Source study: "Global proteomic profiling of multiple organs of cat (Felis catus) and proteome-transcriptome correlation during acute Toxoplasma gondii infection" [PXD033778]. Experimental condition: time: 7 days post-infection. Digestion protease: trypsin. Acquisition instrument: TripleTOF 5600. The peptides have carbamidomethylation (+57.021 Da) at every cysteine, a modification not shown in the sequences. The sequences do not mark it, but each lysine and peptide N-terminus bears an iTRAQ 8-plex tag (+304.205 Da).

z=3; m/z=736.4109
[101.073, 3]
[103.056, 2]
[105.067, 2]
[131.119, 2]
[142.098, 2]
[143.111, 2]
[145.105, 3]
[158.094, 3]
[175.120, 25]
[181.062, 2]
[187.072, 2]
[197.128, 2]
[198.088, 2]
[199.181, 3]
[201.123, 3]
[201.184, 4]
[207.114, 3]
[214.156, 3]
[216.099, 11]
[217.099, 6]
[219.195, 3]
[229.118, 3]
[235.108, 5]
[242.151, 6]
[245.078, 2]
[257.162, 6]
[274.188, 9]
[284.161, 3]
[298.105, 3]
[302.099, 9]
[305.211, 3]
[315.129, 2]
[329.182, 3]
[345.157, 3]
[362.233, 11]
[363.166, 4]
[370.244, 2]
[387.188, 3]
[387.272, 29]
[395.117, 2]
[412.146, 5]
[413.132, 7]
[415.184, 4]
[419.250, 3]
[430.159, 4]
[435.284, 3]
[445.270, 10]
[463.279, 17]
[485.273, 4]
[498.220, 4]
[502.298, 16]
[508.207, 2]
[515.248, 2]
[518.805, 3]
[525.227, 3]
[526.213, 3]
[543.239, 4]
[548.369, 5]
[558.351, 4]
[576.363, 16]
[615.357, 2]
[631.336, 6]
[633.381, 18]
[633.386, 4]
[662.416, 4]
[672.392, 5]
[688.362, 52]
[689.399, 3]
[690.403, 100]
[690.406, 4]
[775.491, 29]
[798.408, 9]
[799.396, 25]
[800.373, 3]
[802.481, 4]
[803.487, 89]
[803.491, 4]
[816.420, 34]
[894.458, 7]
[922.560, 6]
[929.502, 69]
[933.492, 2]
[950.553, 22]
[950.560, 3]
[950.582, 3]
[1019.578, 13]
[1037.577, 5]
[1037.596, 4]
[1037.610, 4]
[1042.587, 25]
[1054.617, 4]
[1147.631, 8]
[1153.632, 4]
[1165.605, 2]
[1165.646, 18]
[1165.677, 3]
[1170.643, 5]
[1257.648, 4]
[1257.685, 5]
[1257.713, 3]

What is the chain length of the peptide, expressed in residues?
Number of residues: 18.

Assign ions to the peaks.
{"y1": 175.120, "y2": 274.188, "y3": 387.272, "y4": 502.298, "y5": 631.336, "y6": 688.362, "y7": 816.420, "y8": 929.502, "y9": 1042.587, "y10": 1170.643, "y11": 1257.685, "b1": 362.233, "b2": 463.279, "b3": 576.363, "b4": 633.386, "b5": 690.406, "b6": 803.491, "b7": 950.560, "b8": 1037.596, "b9": 1165.646, "y1-NH3": 158.094, "y2-NH3": 257.162, "y3-NH3": 370.244, "y4-NH3": 485.273, "y7-H2O": 798.408, "y7-NH3": 799.396, "y10-NH3": 1153.632, "b2-H2O": 445.270, "b3-H2O": 558.351, "b5-H2O": 672.392, "b8-H2O": 1019.578, "b9-H2O": 1147.631, "a2": 435.284, "a3": 548.369, "a5": 662.416, "a6": 775.491, "a7": 922.560, "int(GE)": 187.072, "int(SQ-H2O)": 198.088, "int(DI-CO)": 201.123, "int(FS-CO)": 207.114, "int(QI-CO)": 214.156, "int(SQ)": 216.099, "int(FS-H2O)": 217.099, "int(DI)": 229.118, "int(FS)": 235.108, "int(QI)": 242.151, "int(ED)": 245.078, "int(GED)": 302.099, "int(QGE)": 315.129, "int(SQI)": 329.182, "int(FSQ-H2O)": 345.157, "int(FSQ)": 363.166, "int(GEDI)": 415.184, "int(QGED)": 430.159, "whole tag": 305.211}

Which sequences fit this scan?
1. GTLGGLFSQILQGEDIVR (high, 99%)

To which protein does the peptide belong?
Apoptosis inhibitor 5 (API5, A0ABI7ZNT8), residues 131 to 148.

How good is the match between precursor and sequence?
Using the theoretical m/z of 736.4161, one obtains an error of -7.0 ppm.

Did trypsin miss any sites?
It has none.